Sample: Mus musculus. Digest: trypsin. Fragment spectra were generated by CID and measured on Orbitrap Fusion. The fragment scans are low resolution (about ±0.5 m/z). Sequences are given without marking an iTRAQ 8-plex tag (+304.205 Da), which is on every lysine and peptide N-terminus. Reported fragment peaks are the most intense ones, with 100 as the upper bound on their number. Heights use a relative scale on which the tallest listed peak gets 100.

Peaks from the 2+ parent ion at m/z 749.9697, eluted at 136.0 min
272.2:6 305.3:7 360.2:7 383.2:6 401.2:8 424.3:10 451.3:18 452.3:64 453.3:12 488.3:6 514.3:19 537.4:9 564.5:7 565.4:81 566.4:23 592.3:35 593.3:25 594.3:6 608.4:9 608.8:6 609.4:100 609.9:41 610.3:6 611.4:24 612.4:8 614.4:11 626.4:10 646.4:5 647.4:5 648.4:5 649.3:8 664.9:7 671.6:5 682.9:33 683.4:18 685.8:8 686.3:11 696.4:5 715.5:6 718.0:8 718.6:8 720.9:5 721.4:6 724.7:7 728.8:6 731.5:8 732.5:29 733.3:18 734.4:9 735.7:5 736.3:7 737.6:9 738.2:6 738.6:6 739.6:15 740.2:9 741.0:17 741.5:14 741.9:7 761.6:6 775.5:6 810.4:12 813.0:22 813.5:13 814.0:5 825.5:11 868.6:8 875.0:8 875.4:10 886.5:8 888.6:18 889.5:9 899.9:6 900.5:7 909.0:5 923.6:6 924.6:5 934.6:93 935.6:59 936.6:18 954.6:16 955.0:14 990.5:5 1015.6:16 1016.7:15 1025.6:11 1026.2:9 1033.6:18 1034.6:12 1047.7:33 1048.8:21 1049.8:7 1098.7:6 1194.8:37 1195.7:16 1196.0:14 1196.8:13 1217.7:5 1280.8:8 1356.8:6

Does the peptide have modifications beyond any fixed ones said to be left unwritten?
Nope.

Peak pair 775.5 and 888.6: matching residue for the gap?
The difference is 113.1, which corresponds to leucine or isoleucine (L/I), residue mass 113.1.

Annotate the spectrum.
[(401.2, "y3"), (514.3, "y4"), (611.4, "y5"), (934.6, "y8"), (1047.7, "y9"), (452.3, "b1"), (565.4, "b2"), (775.5, "b4"), (888.6, "b5"), (1098.7, "b7"), (383.2, "y3-H2O"), (424.3, "a1"), (537.4, "a2"), (741.0, "parent-H2O++"), (453.3, "b1 M+1"), (566.4, "b2 M+1"), (612.4, "y5 M+1"), (889.5, "b5 M+1"), (935.6, "y8 M+1"), (1048.8, "y9 M+1")]

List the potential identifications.
* FIPLIPIPER, very high

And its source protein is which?
Contactin-1 (Cntn1, P12960), residues 226 to 235.

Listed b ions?
b1, b2, b4, b5 and b7.

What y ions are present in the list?
y3, y4, y5, y8 and y9.

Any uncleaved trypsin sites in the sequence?
It has none.